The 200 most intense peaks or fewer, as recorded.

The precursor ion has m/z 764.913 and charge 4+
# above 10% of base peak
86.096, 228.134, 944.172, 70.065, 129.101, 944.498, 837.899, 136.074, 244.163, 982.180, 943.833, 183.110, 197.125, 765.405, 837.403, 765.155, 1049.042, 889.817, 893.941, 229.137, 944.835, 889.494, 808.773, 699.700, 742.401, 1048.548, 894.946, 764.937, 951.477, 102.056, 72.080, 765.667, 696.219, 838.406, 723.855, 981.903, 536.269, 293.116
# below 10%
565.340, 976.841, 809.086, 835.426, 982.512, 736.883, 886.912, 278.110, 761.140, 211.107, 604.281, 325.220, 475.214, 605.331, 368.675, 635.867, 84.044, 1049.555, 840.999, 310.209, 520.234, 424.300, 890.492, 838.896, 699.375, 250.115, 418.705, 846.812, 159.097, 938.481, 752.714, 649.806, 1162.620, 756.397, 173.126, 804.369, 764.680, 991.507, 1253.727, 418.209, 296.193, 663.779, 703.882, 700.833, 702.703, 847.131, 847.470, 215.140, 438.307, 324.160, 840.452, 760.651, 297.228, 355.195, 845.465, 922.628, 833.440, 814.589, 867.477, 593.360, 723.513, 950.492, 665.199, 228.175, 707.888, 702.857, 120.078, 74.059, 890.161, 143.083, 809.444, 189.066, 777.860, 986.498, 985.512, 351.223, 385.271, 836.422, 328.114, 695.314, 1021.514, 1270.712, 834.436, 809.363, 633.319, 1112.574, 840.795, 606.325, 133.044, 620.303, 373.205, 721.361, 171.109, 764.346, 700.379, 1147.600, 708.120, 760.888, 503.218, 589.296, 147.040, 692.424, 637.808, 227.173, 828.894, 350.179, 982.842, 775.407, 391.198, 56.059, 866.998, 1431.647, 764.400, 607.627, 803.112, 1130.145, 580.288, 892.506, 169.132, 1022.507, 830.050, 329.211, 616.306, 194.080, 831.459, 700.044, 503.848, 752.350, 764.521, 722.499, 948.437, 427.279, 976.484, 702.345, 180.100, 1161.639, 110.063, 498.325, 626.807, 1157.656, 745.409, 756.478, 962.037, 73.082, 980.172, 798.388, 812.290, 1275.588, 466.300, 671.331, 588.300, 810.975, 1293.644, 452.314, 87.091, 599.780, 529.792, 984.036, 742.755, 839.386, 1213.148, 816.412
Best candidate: LNYELTVKPVILGLETDHSVVAEYEPK
Confidence: confident
Formula: C140H222N32O44; Share of listed intensity explained: 50%; Bonds covered: 19 of 26; Precursor neutral mass: 3055.623 Da; Order taken from the database: L1-N2, T6-V7, G13-L14, E15-T16, D17-H18, S19-V20, A22-E23
Fragment annotation: 86.10 is Imm-L/I; 228.13 is b2; 944.17 is y25(3+) M+1; 70.07 is Imm-P; 129.10 is y1-18; 944.50 is y25(3+) M+2; 837.90 is y15(2+) M+1; 136.07 is Imm-Y; 244.16 is y2; 943.83 is y25(3+); 837.40 is y15(2+); 1049.04 is y19(2+) M+1; 893.94 is y16(2+); 229.14 is b2 M+1; 944.84 is y25(3+) M+3; 889.49 is y24(3+); 808.77 is y22(3+); 1048.55 is y19(2+); 102.06 is Imm-E; 72.08 is Imm-V; 838.41 is y15(2+) M+2; 536.27 is y4; 835.43 is y7; 278.11 is internal-NY; 211.11 is b2-17; 325.22 is internal-VKP; 605.33 is a5; 368.68 is y6(2+); 635.87 is b11(2+); 84.04 is Imm-E-18; 310.21 is internal-PVI; 520.23 is b4; 699.38 is y19(3+); 938.48 is b25(3+); 991.51 is y18-17(2+); 1253.73 is b11-17; 418.21 is y7(2+); 215.14 is internal-LT; 438.31 is internal-KPVI; 324.16 is y5-18(2+); 760.65 is precursor-17(4+); 355.20 is y3-18; 833.44 is b7; 950.49 is y17(2+); 74.06 is y1(2+); 836.42 is y7 M+1; 1021.51 is y9; 1270.71 is b11; 834.44 is b7 M+1; 633.32 is b5; 1112.57 is y20(2+); 373.21 is y3; 503.22 is b4-17; 692.42 is b12(2+); 227.17 is internal-IL; 828.89 is y15-17(2+); 391.20 is b3; 892.51 is b16(2+); 616.31 is b5-17; 752.35 is y13(2+); 1157.66 is b10; 529.79 is b9(2+); 816.41 is b7-17

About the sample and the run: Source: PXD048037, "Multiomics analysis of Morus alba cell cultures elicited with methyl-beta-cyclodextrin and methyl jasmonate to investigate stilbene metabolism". The material is from Morus alba. Recorded for this sample: material: suspension culture cells; extract: total protein, phenol extraction, tryptic digest; time: 48 h. Digestion was done with trypsin. Instrument and fragmentation method: 6550 iFunnel Q-TOF LC/MS, CID.